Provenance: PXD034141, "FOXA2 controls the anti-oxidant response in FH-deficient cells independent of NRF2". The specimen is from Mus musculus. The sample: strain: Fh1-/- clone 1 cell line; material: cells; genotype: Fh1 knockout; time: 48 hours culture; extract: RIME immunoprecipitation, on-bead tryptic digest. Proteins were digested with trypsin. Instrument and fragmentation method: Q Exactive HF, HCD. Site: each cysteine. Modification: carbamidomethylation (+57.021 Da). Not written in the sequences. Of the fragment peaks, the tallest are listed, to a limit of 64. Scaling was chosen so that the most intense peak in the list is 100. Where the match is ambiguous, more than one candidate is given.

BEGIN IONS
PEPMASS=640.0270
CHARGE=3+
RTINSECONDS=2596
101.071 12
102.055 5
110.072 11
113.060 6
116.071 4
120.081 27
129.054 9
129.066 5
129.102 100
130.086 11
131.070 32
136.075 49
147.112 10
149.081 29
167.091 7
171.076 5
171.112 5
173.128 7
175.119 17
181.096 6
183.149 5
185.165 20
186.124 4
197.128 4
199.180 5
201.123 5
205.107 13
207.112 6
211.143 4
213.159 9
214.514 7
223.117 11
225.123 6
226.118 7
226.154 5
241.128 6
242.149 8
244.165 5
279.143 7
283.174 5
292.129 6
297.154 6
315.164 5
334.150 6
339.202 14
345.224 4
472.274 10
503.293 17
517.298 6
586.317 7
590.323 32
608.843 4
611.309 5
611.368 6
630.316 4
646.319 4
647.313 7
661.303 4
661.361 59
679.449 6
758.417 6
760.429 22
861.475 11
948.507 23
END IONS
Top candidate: VIKPLQYQSTVASGTVAR (confidence 99%)
Calculated mass: 1917.0684 Da
Precursor error: -4.8 ppm
Intensity explained: 40%
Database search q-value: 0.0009
Protein's organism: Mus musculus
Peaks accounted for: 101.071 = imm(Q), 136.075 = imm(Y), 175.119 = y1, 185.165 = a2, 211.143 = b4-17(2+), 213.159 = b2, 315.164 = int VASG, 339.202 = int PLQ, 345.224 = y3, 503.293 = y5, 590.323 = y6, 611.309 = y12-18(2+), 661.361 = y7, 679.449 = b6, 760.429 = y8, 861.475 = y9, 948.507 = y10